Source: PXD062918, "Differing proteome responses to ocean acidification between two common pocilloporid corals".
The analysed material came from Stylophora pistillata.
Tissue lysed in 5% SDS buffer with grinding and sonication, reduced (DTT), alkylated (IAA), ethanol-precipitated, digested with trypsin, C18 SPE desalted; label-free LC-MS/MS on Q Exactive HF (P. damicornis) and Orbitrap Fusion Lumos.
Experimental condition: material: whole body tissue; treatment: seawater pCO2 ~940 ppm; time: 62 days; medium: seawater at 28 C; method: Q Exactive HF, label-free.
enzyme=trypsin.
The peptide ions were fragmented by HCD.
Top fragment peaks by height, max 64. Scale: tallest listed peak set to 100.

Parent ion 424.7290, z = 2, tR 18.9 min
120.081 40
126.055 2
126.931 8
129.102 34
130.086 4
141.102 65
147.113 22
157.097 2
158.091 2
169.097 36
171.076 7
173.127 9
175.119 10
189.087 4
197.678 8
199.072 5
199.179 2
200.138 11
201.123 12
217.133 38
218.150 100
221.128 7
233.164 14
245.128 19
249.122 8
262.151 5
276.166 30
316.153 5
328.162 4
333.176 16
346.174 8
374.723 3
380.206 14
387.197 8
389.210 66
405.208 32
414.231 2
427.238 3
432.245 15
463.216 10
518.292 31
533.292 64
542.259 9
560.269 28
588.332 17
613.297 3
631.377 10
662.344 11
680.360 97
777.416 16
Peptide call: APFTVDAK
Estimated probability: 0.99
Could also be: none
PTMs: none; Precursor error: -0.6 ppm; Matched intensity: 77%; Bond coverage: 7 of 7; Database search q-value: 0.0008; Organism: Stylophora pistillata; Precursor neutral mass: 847.443 Da
Interpreted peaks:
147.113: y1
218.150: y2
333.176: y3
432.245: y4
533.292: y5
680.360: y6
777.416: y7
389.210: y7²⁺
169.097: b2
129.102: y1-H2O
130.086: y1-NH3
200.138: y2-H2O
201.123: y2-NH3
316.153: y3-NH3
414.231: y4-H2O
662.344: y6-H2O
380.206: y7-H2O²⁺
613.297: b6-H2O
141.102: a2
217.133: internal-PF-CO
221.128: internal-FT-CO
245.128: internal-PF
249.122: internal-FT
328.162: internal-PFT-H2O
346.174: internal-PFT
463.216: internal-FTVD
560.269: internal-PFTVD
120.081: imm F